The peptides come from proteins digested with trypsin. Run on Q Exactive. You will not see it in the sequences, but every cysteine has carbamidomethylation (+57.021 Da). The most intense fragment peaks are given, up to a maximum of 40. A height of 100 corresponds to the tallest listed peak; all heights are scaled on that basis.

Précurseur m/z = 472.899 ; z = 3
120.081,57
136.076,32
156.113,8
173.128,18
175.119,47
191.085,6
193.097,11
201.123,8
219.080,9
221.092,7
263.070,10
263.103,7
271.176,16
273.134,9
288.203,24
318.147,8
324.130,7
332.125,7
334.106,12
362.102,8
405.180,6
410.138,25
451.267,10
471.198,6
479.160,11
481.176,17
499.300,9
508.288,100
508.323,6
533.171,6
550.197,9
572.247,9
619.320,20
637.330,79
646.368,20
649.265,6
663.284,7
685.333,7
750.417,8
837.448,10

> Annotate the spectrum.
- 120.081: imm. F
- 136.076: imm. Y
- 173.128: int SL-CO
- 175.119: y1
- 191.085: int M(ox)A-CO
- 193.097: int GY-CO
- 201.123: int SL
- 219.080: int M(ox)A
- 221.092: int GY
- 263.070: int DM(ox)
- 263.103: b2
- 271.176: y2-NH3
- 288.203: y2
- 318.147: int M(ox)AV
- 334.106: int DM(ox)A
- 405.180: int M(ox)AVS
- 410.138: b3
- 451.267: y3
- 481.176: b4
- 508.288: y4
- 619.320: y5-H2O
- 637.330: y5
- 649.265: b6-H2O
- 750.417: y6
- 837.448: y7

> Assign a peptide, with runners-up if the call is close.
FDM(ox)AVSLEGYLR 0.99

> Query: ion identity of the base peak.
It is y4 at m/z 508.288: the last 4 residues (GYLR), charge 1+.

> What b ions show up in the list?
b2, b3 and b4.